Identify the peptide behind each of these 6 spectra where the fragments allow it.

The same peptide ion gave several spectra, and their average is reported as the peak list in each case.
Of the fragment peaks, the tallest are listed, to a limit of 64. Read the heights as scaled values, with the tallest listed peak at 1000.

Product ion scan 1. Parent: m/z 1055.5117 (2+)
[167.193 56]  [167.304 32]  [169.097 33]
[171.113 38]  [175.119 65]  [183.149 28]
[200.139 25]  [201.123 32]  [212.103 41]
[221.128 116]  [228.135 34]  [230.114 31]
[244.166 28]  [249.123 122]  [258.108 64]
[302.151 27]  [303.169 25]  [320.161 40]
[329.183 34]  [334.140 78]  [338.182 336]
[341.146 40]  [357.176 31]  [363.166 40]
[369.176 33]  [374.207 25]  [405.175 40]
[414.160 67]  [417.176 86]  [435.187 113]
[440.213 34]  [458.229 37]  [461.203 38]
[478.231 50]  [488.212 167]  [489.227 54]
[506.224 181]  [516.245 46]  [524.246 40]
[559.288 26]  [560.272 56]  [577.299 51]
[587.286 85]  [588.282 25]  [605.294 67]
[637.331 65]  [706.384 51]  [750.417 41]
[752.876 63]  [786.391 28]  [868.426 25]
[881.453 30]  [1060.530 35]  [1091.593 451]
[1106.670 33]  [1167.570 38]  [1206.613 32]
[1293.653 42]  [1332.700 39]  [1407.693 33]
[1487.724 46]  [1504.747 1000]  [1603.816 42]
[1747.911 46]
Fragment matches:
175.119  y1 +R
338.182  y2 +Y
524.246  y4 +AD
637.331  y5 +L
750.417  y6 +I
881.453  y7 +M
1091.593  y9 +PL
1206.613  y10 +D
1293.653  y11 +S
249.123  b2 +TF
320.161  b3 +A
435.187  b4 +D
506.224  b5 +A
605.294  b6 +V
1487.724  y13-H2O
302.151  b3-H2O
417.176  b4-H2O
488.212  b5-H2O
587.286  b6-H2O
221.128  a2
478.231  a5
577.299  a6
171.113  AV internal
258.108  ADA internal
334.140  FAD internal
357.176  ADAV internal
405.175  FADA internal
588.282  b6-H2O isotope
First choice: TFADAVPN(+0.98)SDPLMILADYR
Match probability: 0.99
Calculated mass: 2109.0089 Da
Bonds covered: 14 of 18
From protein: Periplasmic trehalase (treA, P13482)
Protein's organism: Escherichia coli

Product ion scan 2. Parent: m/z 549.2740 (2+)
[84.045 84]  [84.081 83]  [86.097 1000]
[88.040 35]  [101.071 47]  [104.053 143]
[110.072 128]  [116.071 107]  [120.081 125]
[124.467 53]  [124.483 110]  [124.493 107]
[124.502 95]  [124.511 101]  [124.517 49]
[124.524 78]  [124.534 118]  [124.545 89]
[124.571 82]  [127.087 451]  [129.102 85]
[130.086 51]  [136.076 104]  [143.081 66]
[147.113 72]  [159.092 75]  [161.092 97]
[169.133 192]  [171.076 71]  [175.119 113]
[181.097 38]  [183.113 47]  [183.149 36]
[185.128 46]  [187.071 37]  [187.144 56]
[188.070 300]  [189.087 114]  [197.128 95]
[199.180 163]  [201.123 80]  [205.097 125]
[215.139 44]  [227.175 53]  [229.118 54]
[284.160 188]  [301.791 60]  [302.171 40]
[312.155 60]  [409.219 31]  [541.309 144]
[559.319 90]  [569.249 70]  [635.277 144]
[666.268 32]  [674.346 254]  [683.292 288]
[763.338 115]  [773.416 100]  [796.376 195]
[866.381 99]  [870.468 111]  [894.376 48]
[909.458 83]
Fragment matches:
175.119  y1 +R
409.219  y3 +FS
569.249  y4 +C(+57.02)
683.292  y5 +N
796.376  y6 +L
909.458  y7 +L
189.087  b2 +ST
302.171  b3 +L
666.268  y5-NH3
171.076  b2-H2O
284.160  b3-H2O
161.092  a2
86.097  imm(L/I)
120.081  imm(F)
First choice: STLLNC(+57.02)FSR
Match probability: 0.99
Calculated mass: 1096.5335 Da
Bonds covered: 6 of 8
From protein: Fe(3+) dicitrate transport ATP-binding protein FecE (fecE, P15031)
Protein's organism: Escherichia coli

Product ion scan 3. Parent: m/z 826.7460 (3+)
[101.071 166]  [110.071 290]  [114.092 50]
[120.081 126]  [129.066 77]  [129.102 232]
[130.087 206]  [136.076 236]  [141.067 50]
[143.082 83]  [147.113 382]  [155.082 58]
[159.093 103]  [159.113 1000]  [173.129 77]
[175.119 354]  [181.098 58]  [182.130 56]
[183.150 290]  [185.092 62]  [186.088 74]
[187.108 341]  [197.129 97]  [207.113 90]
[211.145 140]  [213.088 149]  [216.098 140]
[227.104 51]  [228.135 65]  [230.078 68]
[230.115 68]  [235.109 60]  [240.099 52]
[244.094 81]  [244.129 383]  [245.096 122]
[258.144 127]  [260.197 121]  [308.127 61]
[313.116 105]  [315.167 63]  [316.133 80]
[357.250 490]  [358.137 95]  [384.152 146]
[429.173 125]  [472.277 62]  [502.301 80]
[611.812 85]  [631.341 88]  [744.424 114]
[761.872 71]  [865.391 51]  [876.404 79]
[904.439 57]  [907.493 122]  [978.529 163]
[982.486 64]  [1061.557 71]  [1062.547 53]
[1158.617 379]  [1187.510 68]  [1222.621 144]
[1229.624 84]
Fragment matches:
147.113  y1 +K
260.197  y2 +I
357.250  y3 +P
472.277  y4 +D
982.486  y19²⁺
187.108  b2 +SV
244.129  b3 +G
315.167  b4 +A
876.404  b18²⁺
129.102  y1-H2O
130.087  y1-NH3
159.113  a2
129.066  GA internal
143.082  AA internal
183.150  PI-CO internal
185.092  DP-CO internal
186.088  QG internal
211.145  PI internal
213.088  DP internal
216.098  GAS internal
228.135  VGA internal
230.115  QT internal
258.144  LSG internal
308.127  SGY internal
101.071  imm(Q)
110.071  imm(H)
136.076  imm(Y)
First choice: SVGASLSGYIAQTHGDQGLAADPIK + a sodium ion in place of a proton (+21.982 Da) (site open)
Match probability: 0.90
From protein: Glutamate synthase [NADPH] large chain (gltB, P09831)
Protein's organism: Escherichia coli

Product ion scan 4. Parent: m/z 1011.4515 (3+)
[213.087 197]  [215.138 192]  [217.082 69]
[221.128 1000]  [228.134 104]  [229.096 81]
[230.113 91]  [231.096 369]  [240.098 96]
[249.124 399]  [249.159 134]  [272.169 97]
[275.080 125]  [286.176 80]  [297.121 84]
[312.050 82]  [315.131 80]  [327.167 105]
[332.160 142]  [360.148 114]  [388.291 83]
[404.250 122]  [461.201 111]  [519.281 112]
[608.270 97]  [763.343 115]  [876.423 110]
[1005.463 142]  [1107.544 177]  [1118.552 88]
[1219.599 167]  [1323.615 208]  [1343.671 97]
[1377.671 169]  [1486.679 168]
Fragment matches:
388.291  y3 +LKK
1107.544  y10
1323.615  y12 +SE
1486.679  y13 +Y
249.124  b2 +TF
332.160  b3-H2O
461.201  b4-H2O
608.270  b5-H2O
221.128  a2
213.087  TE-H2O internal
217.082  SE internal
228.134  LN internal
229.096  NN internal
230.113  TQ internal
231.096  TE internal
275.080  NC(+57.02) internal
First choice: TFTEFLNC(+57.02)YANNAYSEGTQC(+57.02)SADLKK
Match probability: 0.60

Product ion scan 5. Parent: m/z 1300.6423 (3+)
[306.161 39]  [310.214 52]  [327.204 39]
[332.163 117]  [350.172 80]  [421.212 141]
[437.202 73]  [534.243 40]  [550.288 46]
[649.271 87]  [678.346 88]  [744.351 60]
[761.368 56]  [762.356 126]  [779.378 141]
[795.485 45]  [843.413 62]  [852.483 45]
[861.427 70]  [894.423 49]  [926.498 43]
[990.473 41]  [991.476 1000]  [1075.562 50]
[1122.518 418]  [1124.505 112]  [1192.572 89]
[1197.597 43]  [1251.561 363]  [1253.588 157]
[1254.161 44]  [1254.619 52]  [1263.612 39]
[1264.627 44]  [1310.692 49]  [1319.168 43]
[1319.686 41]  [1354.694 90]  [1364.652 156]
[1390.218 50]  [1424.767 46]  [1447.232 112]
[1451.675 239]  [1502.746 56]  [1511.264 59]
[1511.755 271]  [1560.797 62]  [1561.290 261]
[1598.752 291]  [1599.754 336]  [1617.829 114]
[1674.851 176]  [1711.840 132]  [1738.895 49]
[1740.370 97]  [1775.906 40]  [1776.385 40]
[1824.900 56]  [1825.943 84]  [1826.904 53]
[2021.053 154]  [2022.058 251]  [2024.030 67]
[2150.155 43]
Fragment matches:
306.161  y2 +MR
437.202  y3 +M
550.288  y4 +I
678.346  y5 +Q
894.423  y7 +SE
991.476  y8 +P
1122.518  y9 +M
1251.561  y10 +E
1364.652  y11 +L
1451.675  y12 +S
1598.752  y13 +F
1711.840  y14 +I
1824.900  y15 +L
2021.053  y17 +PV
1319.168  y22²⁺
1354.694  y23²⁺ +A
1390.218  y24²⁺ +A
1447.232  y25²⁺ +N
1511.755  y26²⁺ +E
1561.290  y27²⁺ +V
1617.829  y28²⁺ +L
1674.851  y29²⁺ +N
1740.370  y30²⁺ +M
1775.906  y31²⁺ +A
350.172  b3 +TTF
421.212  b4 +A
779.378  b7 +MNL
1192.572  b11
1263.612  b12 +A
1502.746  y26-H2O²⁺
332.163  b3-H2O
534.243  b5-H2O
649.271  b6-NH3
761.368  b7-H2O
762.356  b7-NH3
861.427  b8-NH3
990.473  b9-NH3
310.214  PVL internal
327.204  NLV internal
1264.627  b12 isotope
1319.686  y22²⁺ isotope
1599.754  y13 isotope
1776.385  y31²⁺ isotope
2022.058  y17 isotope
First choice: TTFAMNLVENAAMLQ(+0.98)DKPVLIFSLEMPSEQIMMR
Match probability: 0.90
Close rivals: TTFAMNLVEN(+0.98)AAMLQDKPVLIFSLEMPSEQIMMR (prob. 0.05)
Localization is not certain.
Calculated mass: 3898.9051 Da
Bonds covered: 24 of 33
From protein: Replicative DNA helicase DnaB (dnaB, P0ACB0)
Protein's organism: Escherichia coli

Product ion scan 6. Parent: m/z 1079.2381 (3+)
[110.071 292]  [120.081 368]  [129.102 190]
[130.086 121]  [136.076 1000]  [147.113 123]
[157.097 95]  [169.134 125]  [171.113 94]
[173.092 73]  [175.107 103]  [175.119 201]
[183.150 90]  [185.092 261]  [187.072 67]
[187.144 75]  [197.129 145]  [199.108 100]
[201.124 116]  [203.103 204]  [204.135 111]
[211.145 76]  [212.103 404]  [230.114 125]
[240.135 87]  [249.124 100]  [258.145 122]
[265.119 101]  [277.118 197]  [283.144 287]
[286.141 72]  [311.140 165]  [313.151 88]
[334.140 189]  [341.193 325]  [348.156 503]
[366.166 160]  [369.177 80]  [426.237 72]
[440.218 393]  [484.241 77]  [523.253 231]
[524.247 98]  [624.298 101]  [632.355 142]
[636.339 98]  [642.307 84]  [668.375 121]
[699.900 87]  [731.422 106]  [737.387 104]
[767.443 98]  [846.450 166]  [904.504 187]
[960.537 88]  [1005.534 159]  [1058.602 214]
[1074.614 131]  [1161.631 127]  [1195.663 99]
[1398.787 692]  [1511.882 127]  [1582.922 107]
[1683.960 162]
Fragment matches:
147.113  y1 +K
204.135  y2 +G
341.193  y3 +H
668.375  y6 +DLV
767.443  y7 +V
904.504  y8 +H
1074.614  y10 +GL
1398.787  y13 +PVQ
699.900  y13²⁺
1511.882  y14 +L
1582.922  y15 +A
1683.960  y16 +T
203.103  b2 +TT
366.166  b3 +Y
129.102  y1-H2O
130.086  y1-NH3
185.092  b2-H2O
348.156  b3-H2O
175.107  a2
157.097  GV internal
169.134  PV-CO internal
171.113  GL internal
173.092  TA internal
183.150  LP-CO internal
187.072  EG internal
197.129  PV internal
199.108  TP internal
201.124  VT internal
211.145  LP internal
212.103  PN internal
240.135  GVT-H2O internal
249.124  FE-CO internal
258.145  GVT internal
265.119  TY internal
277.118  FE internal
283.144  YF-CO internal
286.141  EGV internal
311.140  YF internal
313.151  TPN internal
334.140  FEG internal
426.237  TPNL internal
440.218  PNLD internal
632.355  PVQGLH internal
110.071  imm(H)
120.081  imm(F)
136.076  imm(Y)
First choice: TTYFEGVTPNLDTITALPVQGLHVDLVHGK
Match probability: 0.90
Calculated mass: 3234.6925 Da
Bonds covered: 13 of 29
From protein: 5-methyltetrahydropteroyltriglutamate--homocysteine methyltransferase (metE, P25665)
Protein's organism: Escherichia coli

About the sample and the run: Source organism: Escherichia coli. The peptide ions were fragmented by HCD.